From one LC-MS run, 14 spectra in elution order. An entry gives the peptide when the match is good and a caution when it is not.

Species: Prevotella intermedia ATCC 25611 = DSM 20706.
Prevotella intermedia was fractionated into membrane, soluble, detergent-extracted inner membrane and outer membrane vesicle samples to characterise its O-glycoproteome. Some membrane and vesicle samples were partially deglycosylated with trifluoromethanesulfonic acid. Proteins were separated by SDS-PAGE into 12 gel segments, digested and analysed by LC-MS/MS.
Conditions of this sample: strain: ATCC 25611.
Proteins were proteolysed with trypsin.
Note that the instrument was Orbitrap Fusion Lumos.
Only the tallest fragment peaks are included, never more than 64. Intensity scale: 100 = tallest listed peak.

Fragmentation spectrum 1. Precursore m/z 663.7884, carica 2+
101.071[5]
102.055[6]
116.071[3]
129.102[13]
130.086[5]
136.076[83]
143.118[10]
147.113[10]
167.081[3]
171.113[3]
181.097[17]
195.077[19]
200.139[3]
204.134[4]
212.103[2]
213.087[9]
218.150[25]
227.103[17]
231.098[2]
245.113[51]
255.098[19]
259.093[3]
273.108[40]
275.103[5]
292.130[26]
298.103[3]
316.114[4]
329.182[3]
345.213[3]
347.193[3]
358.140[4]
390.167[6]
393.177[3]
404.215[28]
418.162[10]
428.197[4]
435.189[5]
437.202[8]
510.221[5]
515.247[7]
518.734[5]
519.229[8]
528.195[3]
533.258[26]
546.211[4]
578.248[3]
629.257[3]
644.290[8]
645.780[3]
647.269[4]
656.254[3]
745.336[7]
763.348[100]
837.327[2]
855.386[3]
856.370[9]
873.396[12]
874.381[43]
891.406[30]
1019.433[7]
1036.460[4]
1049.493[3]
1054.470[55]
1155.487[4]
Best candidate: EE(me)YQTEEGEAK
Estimated confidence: 0.45
Also possible: E(me)EYQTEEGEAK [0.45]
Source protein: succinate dehydrogenase (sdhA, A0A0S3UKA6); Residues: 607-617; Taxon: Prevotella intermedia; Observed mass: 1325.562 Da
Peaks accounted for (first sequence):
- 147.113: y1+ +K
- 218.150: y2+ +A
- 347.193: y3+ +E
- 404.215: y4+ +G
- 533.258: y5+ +E
- 763.348: y7+ +TE
- 891.406: y8+ +Q
- 1054.470: y9+ +Y
- 273.108: b2+ +EE(me)
- 129.102: y1-H2O+
- 130.086: y1-NH3+
- 200.139: y2-H2O+
- 329.182: y3-H2O+
- 515.247: y5-H2O+
- 644.290: y6-H2O+
- 745.336: y7-H2O+
- 873.396: y8-H2O+
- 874.381: y8-NH3+
- 437.202: y8-H2O++
- 1036.460: y9-H2O+
- 518.734: y9-H2O++
- 519.229: y9-NH3++
- 255.098: b2-H2O+
- 418.162: b3-H2O+
- 647.269: b5-H2O+
- 102.055: a1+
- 245.113: a2+
- 213.087: TE-H2O internal
- 231.098: TE internal
- 259.093: EE internal
- 292.130: YQ internal
- 298.103: EEG-H2O internal
- 316.114: EEG internal
- 393.177: YQT internal
- 435.189: E(me)YQ internal
- 101.071: immonium Q
- 136.076: immonium Y

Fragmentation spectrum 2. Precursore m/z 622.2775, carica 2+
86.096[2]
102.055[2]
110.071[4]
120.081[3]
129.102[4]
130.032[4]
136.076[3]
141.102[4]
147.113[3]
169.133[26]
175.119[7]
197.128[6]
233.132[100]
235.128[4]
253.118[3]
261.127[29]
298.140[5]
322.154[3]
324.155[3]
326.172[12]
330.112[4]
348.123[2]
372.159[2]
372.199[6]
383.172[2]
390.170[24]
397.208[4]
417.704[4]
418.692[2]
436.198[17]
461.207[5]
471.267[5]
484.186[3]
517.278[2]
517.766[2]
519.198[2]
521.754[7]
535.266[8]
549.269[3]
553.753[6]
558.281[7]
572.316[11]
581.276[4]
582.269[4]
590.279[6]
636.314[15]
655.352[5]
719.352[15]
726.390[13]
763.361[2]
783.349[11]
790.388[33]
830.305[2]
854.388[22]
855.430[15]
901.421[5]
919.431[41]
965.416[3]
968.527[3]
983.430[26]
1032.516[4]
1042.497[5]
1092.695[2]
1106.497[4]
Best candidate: M(ox)IEAM(diox)TVNMR
Estimated confidence: 0.20
Also possible: M(ox)IEAMTVNM(diox)R [0.20]
Observed mass: 1242.540 Da
Peaks accounted for (first sequence):
- 175.119: y1+ +R
- 783.349: y6+
- 854.388: y7+ +A
- 983.430: y8+ +E
- 261.127: b2+ +M(ox)I
- 390.170: b3+ +E
- 461.207: b4+ +A
- 383.172: y6-H2O++
- 418.692: y7-H2O++
- 965.416: y8-H2O+
- 197.128: b2-CH4SO+
- 326.172: b3-CH4SO+
- 372.159: b3-H2O+
- 397.208: b4-CH4SO+
- 233.132: a2+
- 590.279: p-CH4SO++
- 86.096: immonium L/I
- 102.055: immonium E

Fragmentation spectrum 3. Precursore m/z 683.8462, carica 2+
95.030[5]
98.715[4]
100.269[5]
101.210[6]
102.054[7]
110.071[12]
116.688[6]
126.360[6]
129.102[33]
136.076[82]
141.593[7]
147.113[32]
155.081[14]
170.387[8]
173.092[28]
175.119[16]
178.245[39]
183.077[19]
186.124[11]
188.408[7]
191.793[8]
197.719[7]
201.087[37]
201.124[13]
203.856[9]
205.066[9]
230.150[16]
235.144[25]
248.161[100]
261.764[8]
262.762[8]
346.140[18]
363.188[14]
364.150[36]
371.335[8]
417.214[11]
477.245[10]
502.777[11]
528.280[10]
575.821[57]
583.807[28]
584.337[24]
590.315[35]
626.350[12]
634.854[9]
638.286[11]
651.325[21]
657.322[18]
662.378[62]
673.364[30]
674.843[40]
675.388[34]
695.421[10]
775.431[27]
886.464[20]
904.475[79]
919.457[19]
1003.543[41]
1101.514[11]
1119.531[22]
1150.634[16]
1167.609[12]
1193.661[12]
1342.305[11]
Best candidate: EAYVEK(cam)NLDTK
Estimated confidence: 0.75
Observed mass: 1365.678 Da
Peaks accounted for:
- 147.113: y1+ +K
- 248.161: y2+ +T
- 363.188: y3+ +D
- 590.315: y5+ +NL
- 775.431: y6+ +K(cam)
- 904.475: y7+ +E
- 1003.543: y8+ +V
- 583.807: y9++ +Y
- 201.087: b2+ +EA
- 364.150: b3+ +Y
- 1119.531: b9+
- 129.102: y1-H2O+
- 230.150: y2-H2O+
- 886.464: y7-H2O+
- 183.077: b2-H2O+
- 346.140: b3-H2O+
- 1101.514: b9-H2O+
- 102.054: a1+
- 173.092: a2+
- 674.843: p-H2O++
- 528.280: VEK(cam)N internal
- 136.076: immonium Y

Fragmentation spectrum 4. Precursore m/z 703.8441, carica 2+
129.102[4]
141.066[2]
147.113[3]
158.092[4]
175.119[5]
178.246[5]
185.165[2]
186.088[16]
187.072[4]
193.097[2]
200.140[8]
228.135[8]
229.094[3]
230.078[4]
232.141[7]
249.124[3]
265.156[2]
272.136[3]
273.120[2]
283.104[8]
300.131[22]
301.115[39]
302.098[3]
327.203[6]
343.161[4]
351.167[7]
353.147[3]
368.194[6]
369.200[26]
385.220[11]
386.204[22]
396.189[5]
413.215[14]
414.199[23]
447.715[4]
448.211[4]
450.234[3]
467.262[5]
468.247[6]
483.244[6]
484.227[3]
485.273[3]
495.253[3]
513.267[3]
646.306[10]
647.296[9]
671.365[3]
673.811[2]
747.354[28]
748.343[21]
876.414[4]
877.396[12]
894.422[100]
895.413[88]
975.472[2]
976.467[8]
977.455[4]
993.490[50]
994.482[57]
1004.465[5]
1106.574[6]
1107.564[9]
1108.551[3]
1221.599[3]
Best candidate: ANN(deam)LVFTYNHGR
Estimated confidence: 0.95
Calculated mass: 1405.6739 Da; Precursor error: -0.2 ppm; Explained intensity: 55%; Observed mass: 1405.674 Da
Peaks accounted for:
- 175.119: y1+ +R
- 232.141: y2+ +G
- 369.200: y3+ +H
- 483.244: y4+ +N
- 646.306: y5+ +Y
- 747.354: y6+ +T
- 894.422: y7+ +F
- 447.715: y7++
- 993.490: y8+ +V
- 1106.574: y9+ +L
- 1221.599: y10+ +N(deam)
- 186.088: b2+ +AN
- 301.115: b3+ +N(deam)
- 414.199: b4+ +L
- 513.267: b5+ +V
- 876.414: y7-H2O+
- 877.396: y7-NH3+
- 975.472: y8-H2O+
- 976.467: y8-NH3+
- 283.104: b3-H2O+
- 396.189: b4-H2O+
- 495.253: b5-H2O+
- 158.092: a2+
- 273.120: a3+
- 386.204: a4+
- 485.273: a5+
- 230.078: NN(deam) internal
- 249.124: FT internal
- 343.161: NN(deam)L internal

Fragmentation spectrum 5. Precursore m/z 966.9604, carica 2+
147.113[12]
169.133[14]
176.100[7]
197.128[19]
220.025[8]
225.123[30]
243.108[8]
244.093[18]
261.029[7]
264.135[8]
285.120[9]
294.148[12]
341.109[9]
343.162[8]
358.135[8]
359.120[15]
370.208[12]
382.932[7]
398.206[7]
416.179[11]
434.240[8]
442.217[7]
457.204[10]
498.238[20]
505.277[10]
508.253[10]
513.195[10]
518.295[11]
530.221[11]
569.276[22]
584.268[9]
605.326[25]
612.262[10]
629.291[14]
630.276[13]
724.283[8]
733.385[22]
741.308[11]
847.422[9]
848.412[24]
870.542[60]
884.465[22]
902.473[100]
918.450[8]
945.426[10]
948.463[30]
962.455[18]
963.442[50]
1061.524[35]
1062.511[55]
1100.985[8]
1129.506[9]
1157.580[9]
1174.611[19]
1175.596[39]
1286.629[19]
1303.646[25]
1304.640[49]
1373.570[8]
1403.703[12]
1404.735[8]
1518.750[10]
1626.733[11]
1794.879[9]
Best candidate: ATNENVEIVDN(deam)QSGNTVK
Estimated confidence: 0.98
Calculated mass: 1931.9072 Da; Precursor error: -0.5 ppm; Explained intensity: 40%; Observed mass: 1931.906 Da
Peaks accounted for:
- 147.113: y1+ +K
- 518.295: y5+
- 605.326: y6+ +S
- 733.385: y7+ +Q
- 848.412: y8+ +N(deam)
- 963.442: y9+ +D
- 1062.511: y10+ +V
- 1175.596: y11+ +I
- 1304.640: y12+ +E
- 1403.703: y13+ +V
- 416.179: b4+
- 530.221: b5+ +N
- 629.291: b6+ +V
- 945.426: y9-H2O+
- 1157.580: y11-H2O+
- 1286.629: y12-H2O+
- 513.195: b5-NH3+
- 612.262: b6-NH3+
- 741.308: b7-NH3+
- 343.162: ENV internal
- 358.135: NEN internal
- 359.120: DN(deam)Q internal
- 457.204: NENV internal

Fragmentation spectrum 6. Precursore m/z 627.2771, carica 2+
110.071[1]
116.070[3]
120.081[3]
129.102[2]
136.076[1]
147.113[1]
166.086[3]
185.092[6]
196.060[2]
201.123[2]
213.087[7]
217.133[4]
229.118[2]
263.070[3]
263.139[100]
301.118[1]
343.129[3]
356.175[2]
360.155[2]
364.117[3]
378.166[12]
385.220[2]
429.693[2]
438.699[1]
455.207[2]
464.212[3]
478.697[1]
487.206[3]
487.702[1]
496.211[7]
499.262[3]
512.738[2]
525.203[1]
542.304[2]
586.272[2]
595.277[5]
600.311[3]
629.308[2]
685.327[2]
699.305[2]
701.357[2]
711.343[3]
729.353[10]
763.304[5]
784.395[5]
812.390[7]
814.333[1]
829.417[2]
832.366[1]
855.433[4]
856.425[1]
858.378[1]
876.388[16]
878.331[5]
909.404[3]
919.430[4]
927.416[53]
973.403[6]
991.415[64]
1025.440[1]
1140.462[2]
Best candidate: IDRNETM(ox)DPF
Estimated confidence: 0.99
Calculated mass: 1252.5394 Da; Precursor error: +0.2 ppm; Explained intensity: 82%; Observed mass: 1252.540 Da
Peaks accounted for:
- 166.086: y1+ +F
- 263.139: y2+ +P
- 378.166: y3+ +D
- 525.203: y4+ +M(ox)
- 1025.440: y8+
- 1140.462: y9+ +D
- 229.118: b2+ +ID
- 385.220: b3+ +R
- 499.262: b4+ +N
- 729.353: b6+ +ET
- 876.388: b7+ +M(ox)
- 438.699: b7++
- 991.415: b8+ +D
- 496.211: b8++
- 360.155: y3-H2O+
- 711.343: b6-H2O+
- 356.175: b6-H2O++
- 812.390: b7-CH4SO+
- 858.378: b7-H2O+
- 429.693: b7-H2O++
- 927.416: b8-CH4SO+
- 973.403: b8-H2O+
- 487.206: b8-H2O++
- 487.702: b8-NH3++
- 201.123: a2+
- 701.357: a6+
- 595.277: p-CH4SO++
- 185.092: DP-CO internal
- 213.087: DP internal
- 263.070: M(ox)D internal
- 364.117: TM(ox)D internal
- 120.081: immonium F

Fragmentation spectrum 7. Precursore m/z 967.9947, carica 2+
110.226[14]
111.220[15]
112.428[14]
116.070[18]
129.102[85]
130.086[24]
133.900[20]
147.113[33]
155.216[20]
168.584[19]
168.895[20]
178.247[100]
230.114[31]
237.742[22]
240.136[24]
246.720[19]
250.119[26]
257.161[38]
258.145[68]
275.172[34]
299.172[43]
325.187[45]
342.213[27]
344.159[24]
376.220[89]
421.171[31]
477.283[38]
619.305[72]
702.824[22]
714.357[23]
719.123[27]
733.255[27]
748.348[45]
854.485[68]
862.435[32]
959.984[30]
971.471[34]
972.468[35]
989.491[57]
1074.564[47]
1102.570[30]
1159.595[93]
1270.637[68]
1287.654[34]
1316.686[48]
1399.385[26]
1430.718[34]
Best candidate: KVNYE(me)QGIQLENETQK
Estimated confidence: 0.90
Calculated mass: 1933.9745 Da; Precursor error: +0.2 ppm; Explained intensity: 64%; Observed mass: 1933.975 Da
Peaks accounted for:
- 147.113: y1+ +K
- 275.172: y2+ +Q
- 376.220: y3+ +T
- 619.305: y5+ +NE
- 748.348: y6+ +E
- 989.491: y8+ +QL
- 1102.570: y9+ +I
- 1159.595: y10+ +G
- 1287.654: y11+ +Q
- 342.213: b3+ +KVN
- 1074.564: b9+
- 1316.686: b11+ +LE
- 1430.718: b12+ +N
- 129.102: y1-H2O+
- 130.086: y1-NH3+
- 257.161: y2-H2O+
- 258.145: y2-NH3+
- 971.471: y8-H2O+
- 972.468: y8-NH3+
- 1270.637: y11-NH3+
- 325.187: b3-NH3+
- 230.114: TQ internal
- 299.172: QGI internal
- 421.171: NYE(me) internal

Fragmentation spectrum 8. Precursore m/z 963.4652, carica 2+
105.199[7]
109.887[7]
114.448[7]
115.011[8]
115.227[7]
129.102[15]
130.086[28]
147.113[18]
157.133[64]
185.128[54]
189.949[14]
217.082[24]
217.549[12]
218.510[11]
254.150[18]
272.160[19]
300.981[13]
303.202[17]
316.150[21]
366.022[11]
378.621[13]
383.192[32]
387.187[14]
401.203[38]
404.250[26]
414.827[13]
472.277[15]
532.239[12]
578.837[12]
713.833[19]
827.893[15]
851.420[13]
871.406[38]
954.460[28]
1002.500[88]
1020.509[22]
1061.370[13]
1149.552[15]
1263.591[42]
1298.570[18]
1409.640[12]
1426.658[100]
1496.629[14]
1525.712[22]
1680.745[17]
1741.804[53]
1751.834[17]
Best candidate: AISEVYNEW(ox)REETGVK
Estimated confidence: 0.70
Observed mass: 1924.916 Da
Peaks accounted for:
- 147.113: y1+ +K
- 303.202: y3+ +GV
- 404.250: y4+ +T
- 1020.509: y8+
- 1149.552: y9+ +E
- 1263.591: y10+ +N
- 1426.658: y11+ +Y
- 713.833: y11++
- 827.893: y13++ +EV
- 1741.804: y14+ +S
- 871.406: y14++
- 185.128: b2+ +AI
- 272.160: b3+ +S
- 401.203: b4+ +E
- 1680.745: b14+
- 129.102: y1-H2O+
- 130.086: y1-NH3+
- 1002.500: y8-H2O+
- 1409.640: y11-NH3+
- 254.150: b3-H2O+
- 383.192: b4-H2O+
- 157.133: a2+
- 954.460: p-H2O++
- 217.082: SE internal
- 316.150: SEV internal
- 387.187: ETGV internal

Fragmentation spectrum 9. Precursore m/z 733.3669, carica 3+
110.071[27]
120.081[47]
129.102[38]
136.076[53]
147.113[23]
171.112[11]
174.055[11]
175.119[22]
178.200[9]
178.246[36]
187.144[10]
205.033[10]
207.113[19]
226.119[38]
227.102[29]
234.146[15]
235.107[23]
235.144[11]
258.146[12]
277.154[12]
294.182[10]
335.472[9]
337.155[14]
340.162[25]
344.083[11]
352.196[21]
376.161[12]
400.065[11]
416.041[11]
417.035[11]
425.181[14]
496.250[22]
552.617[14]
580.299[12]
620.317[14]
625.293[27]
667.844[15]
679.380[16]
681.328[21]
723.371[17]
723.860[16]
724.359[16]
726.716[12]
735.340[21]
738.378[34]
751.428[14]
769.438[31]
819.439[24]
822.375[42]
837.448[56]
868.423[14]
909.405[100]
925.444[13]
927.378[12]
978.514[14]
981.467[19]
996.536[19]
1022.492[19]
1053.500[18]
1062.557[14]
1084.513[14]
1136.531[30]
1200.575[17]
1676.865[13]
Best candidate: ITHIDVGTPQNLSSDNLW(diox)R
Estimated confidence: 0.90
Calculated mass: 2197.0764 Da; Precursor error: +1.1 ppm; Explained intensity: 40%; Observed mass: 2197.079 Da
Peaks accounted for:
- 175.119: y1+ +R
- 620.317: y4+ +NLW(diox)
- 735.340: y5+ +D
- 822.375: y6+ +S
- 909.405: y7+ +S
- 1022.492: y8+ +L
- 1136.531: y9+ +N
- 681.328: y11++ +PQ
- 352.196: b3+ +ITH
- 679.380: b6+ +IDV
- 837.448: b8+ +GT
- 1062.557: b10+ +PQ
- 376.161: y2-NH3+
- 819.439: b8-H2O+
- 723.371: b14-H2O++
- 723.860: b14-NH3++
- 187.144: a2+
- 258.146: VGT internal
- 340.162: PQN internal
- 110.071: immonium H
- 724.359: b14-NH3++ 13C

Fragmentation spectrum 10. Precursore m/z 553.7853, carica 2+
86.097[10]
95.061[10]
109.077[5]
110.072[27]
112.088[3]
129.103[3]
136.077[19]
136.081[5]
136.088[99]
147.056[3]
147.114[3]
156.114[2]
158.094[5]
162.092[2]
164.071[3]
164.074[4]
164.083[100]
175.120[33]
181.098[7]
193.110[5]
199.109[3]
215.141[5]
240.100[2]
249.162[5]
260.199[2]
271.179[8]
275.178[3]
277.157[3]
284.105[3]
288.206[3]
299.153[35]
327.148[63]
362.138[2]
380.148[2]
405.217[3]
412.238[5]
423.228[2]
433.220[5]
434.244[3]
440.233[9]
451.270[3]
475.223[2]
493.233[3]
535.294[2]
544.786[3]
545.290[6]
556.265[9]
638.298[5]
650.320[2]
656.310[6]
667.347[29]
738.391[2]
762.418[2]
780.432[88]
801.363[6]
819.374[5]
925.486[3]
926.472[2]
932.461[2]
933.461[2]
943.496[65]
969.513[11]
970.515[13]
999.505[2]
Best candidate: (+26)-HYIDTYLR
Estimated confidence: 0.80
Observed mass: 1105.556 Da
Peaks accounted for:
- 175.120: y1+ +R
- 288.206: y2+ +L
- 451.270: y3+ +Y
- 667.347: y5+ +DT
- 780.432: y6+ +I
- 943.496: y7+ +Y
- 164.083: b1+ +(+26)-H
- 327.148: b2+ +Y
- 440.233: b3+ +I
- 656.310: b5+ +DT
- 819.374: b6+ +Y
- 932.461: b7+ +L
- 158.094: y1-NH3+
- 271.179: y2-NH3+
- 434.244: y3-NH3+
- 535.294: y4-NH3+
- 650.320: y5-NH3+
- 762.418: y6-H2O+
- 925.486: y7-H2O+
- 926.472: y7-NH3+
- 638.298: b5-H2O+
- 801.363: b6-H2O+
- 136.088: a1+
- 299.153: a2+
- 412.238: a3+
- 544.786: p-H2O++
- 249.162: YI-CO internal
- 277.157: YI internal
- 362.138: DTY-H2O internal
- 380.148: DTY internal
- 493.233: YIDT internal
- 86.097: immonium L/I
- 110.072: immonium H
- 112.088: immonium R-NH3
- 136.077: immonium Y

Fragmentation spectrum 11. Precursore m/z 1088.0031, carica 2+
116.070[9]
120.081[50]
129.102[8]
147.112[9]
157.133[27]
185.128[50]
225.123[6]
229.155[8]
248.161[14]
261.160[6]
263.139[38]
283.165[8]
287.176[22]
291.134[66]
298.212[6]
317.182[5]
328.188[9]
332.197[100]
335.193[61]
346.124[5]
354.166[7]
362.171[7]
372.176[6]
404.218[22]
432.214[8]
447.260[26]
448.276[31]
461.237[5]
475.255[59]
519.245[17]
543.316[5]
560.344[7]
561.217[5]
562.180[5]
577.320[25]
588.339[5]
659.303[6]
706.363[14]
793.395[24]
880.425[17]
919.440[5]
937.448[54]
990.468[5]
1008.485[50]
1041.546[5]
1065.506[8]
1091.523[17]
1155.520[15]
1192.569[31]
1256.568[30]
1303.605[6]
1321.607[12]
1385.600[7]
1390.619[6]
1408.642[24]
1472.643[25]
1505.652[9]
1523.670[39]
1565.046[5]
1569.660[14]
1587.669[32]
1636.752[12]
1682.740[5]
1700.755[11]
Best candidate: AIFEIDSETMAGSN(deam)EEISTK isolated at M+2
Estimated confidence: 0.70
Also possible: AIFEIDSETMAGSNEEISTK isolated at M+3 [0.20]
Source protein: Band 7 protein (CTM50_04410, A0A2D3NAA1); Residues: 143-162; Taxon: Prevotella intermedia; Observed mass: 2173.992 Da (M+2 peak)
Peaks accounted for (first sequence):
- 147.112: y1+ +K
- 248.161: y2+ +T
- 335.193: y3+ +S
- 448.276: y4+ +I
- 577.320: y5+ +E
- 706.363: y6+ +E
- 185.128: b2+ +AI
- 332.197: b3+ +F
- 461.237: b4+ +E
- 129.102: y1-H2O+
- 317.182: y3-H2O+
- 157.133: a2+
- 354.166: EEI-H2O internal
- 372.176: EEI internal
- 120.081: immonium F

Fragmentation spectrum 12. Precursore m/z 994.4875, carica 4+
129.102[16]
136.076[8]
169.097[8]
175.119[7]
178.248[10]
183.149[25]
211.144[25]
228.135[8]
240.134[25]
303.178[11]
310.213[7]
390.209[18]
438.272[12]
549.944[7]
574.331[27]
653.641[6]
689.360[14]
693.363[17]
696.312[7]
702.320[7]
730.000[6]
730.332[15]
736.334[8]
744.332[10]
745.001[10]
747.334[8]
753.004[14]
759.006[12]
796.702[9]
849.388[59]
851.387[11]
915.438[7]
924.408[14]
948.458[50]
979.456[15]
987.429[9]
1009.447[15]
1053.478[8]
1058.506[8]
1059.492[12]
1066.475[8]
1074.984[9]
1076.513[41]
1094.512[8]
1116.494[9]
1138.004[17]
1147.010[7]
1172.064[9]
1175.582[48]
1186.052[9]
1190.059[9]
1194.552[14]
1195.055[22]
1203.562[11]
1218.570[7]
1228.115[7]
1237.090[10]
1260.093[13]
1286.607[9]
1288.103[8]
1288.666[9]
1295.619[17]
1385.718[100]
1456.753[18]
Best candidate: EKPEIC(cam)NAIAAHHDEIEM(ox)TSLIAPIVQVC(cam)DAISGAR
Estimated confidence: 0.90
Calculated mass: 3973.9336 Da; Precursor error: -3.2 ppm; Explained intensity: 69%; Source protein: Ribonuclease Y (rny, A0A2M8TSH2); Residues: 387-422; Taxon: Prevotella intermedia; Observed mass: 3973.921 Da
Peaks accounted for:
- 175.119: y1+ +R
- 303.178: y3+ +GA
- 390.209: y4+ +S
- 574.331: y6+ +AI
- 689.360: y7+ +D
- 849.388: y8+ +C(cam)
- 948.458: y9+ +V
- 1076.513: y10+ +Q
- 1175.582: y11+ +V
- 1288.666: y12+ +I
- 1385.718: y13+ +P
- 693.363: y13++
- 1456.753: y14+ +A
- 979.456: b17++
- 702.320: b18+++ +M(ox)
- 1147.010: b20++ +TS
- 1203.562: b21++ +L
- 1260.093: b22++ +I
- 1295.619: b23++ +A
- 1058.506: y10-H2O+
- 1059.492: y10-NH3+
- 240.134: b2-H2O+
- 169.097: b3-H2O++
- 1138.004: b20-H2O++
- 1194.552: b21-H2O++
- 1286.607: b23-H2O++
- 183.149: PI-CO internal
- 211.144: PI internal
- 228.135: VQ internal
- 310.213: PIV internal
- 438.272: PIVQ internal
- 1195.055: b21-H2O++ 13C

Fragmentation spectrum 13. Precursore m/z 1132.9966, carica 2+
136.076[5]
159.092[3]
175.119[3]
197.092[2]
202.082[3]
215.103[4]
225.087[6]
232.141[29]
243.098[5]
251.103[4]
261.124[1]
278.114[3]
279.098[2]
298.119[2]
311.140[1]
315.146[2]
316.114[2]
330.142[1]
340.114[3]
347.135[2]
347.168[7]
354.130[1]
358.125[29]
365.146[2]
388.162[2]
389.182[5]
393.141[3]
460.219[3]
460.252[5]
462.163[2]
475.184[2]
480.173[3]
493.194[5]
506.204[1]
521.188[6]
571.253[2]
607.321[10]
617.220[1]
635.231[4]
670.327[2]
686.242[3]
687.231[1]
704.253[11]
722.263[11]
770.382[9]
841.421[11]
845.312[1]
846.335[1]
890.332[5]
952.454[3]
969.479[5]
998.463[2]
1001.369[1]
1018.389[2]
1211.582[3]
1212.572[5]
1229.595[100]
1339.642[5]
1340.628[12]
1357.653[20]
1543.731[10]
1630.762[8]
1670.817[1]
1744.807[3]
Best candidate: (ac)-AEDYNSWQPYQAYFLDGR
Estimated confidence: 0.85
Calculated mass: 2263.9811 Da; Precursor error: -1.1 ppm; Explained intensity: 94%; Observed mass: 2263.979 Da
Peaks accounted for:
- 175.119: y1+ +R
- 232.141: y2+ +G
- 347.168: y3+ +D
- 460.252: y4+ +L
- 607.321: y5+ +F
- 770.382: y6+ +Y
- 841.421: y7+ +A
- 969.479: y8+ +Q
- 1229.595: y10+ +PY
- 1357.653: y11+ +Q
- 1543.731: y12+ +W
- 1630.762: y13+ +S
- 1744.807: y14+ +N
- 243.098: b2+ +(ac)-AE
- 358.125: b3+ +D
- 521.188: b4+ +Y
- 635.231: b5+ +N
- 722.263: b6+ +S
- 330.142: y3-NH3+
- 952.454: y8-NH3+
- 1211.582: y10-H2O+
- 1212.572: y10-NH3+
- 1339.642: y11-H2O+
- 1340.628: y11-NH3+
- 670.327: y11-H2O++
- 225.087: b2-H2O+
- 340.114: b3-H2O+
- 617.220: b5-H2O+
- 704.253: b6-H2O+
- 890.332: b7-H2O+
- 1018.389: b8-H2O+
- 215.103: a2+
- 493.194: a4+
- 202.082: NS internal
- 251.103: DY-CO internal
- 261.124: PY internal
- 278.114: YN internal
- 279.098: DY internal
- 311.140: YF internal
- 315.146: WQ internal
- 347.135: YNS-H2O internal
- 365.146: YNS internal
- 388.162: NSW internal
- 389.182: QPY internal
- 393.141: DYN internal
- 460.219: PYQA internal
- 480.173: DYNS internal
- 136.076: immonium Y
- 159.092: immonium W

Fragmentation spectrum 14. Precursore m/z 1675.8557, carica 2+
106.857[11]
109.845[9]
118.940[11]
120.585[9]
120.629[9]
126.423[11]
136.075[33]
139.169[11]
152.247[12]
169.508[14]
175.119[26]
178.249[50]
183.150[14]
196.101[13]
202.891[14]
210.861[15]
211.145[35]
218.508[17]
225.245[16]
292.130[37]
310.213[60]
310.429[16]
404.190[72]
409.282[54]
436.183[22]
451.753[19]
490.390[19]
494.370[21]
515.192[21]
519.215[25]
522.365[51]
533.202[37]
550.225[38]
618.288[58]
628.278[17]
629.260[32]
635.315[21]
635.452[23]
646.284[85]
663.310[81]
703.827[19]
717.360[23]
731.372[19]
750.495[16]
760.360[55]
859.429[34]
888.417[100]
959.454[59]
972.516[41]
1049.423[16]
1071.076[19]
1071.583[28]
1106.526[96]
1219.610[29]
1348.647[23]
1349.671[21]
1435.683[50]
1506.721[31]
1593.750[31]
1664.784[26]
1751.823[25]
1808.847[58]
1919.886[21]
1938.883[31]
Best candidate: GSYQNIPLVVLINEGSASASEIFAGAIQDNDR isolated at M+2
Estimated confidence: 0.85
Calculated mass: 3347.6634 Da; Explained intensity: 71%; Observed mass: 3349.697 Da (M+2 peak)
Peaks accounted for:
- 175.119: y1+ +R
- 404.190: y3+ +ND
- 519.215: y4+ +D
- 888.417: y8+
- 959.454: y9+ +A
- 1106.526: y10+ +F
- 1219.610: y11+ +I
- 1348.647: y12+ +E
- 1435.683: y13+ +S
- 1506.721: y14+ +A
- 1593.750: y15+ +S
- 1664.784: y16+ +A
- 1751.823: y17+ +S
- 1808.847: y18+ +G
- 436.183: b4+
- 550.225: b5+ +N
- 663.310: b6+ +I
- 760.360: b7+ +P
- 972.516: b9+ +LV
- 1071.583: b10+ +V
- 629.260: y5-H2O+
- 1919.886: y19-H2O+
- 533.202: b5-NH3+
- 646.284: b6-NH3+
- 635.315: a6+
- 183.150: IP-CO internal
- 211.145: IP internal
- 292.130: YQ internal
- 310.213: PLV internal
- 409.282: PLVV internal
- 522.365: PLVVL internal
- 635.452: PLVVLI internal
- 136.075: immonium Y